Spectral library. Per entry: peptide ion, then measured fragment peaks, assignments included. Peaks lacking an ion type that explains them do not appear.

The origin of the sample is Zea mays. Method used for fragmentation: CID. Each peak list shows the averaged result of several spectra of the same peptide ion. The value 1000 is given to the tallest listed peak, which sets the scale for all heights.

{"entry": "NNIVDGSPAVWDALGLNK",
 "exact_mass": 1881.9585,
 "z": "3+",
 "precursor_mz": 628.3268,
 "mz": [159.091,212.064,229.093,244.127,261.156,302.113,342.178,431.257,544.351,615.391,682.322,700.333,730.408,868.407,916.492,949.488,967.503,1015.566],
 "abundance": [211,187,589,158,268,179,570,217,307,757,372,162,474,167,1000,167,159,188],
 "label": ["imm W","b2-NH3","b2","y2-NH3","y2","int WD","b3","y4","y5","y6","b7-H2O","b7","y7","b9","y8","b10-H2O","b10","y9"]}
ID confidence: very strong, 99%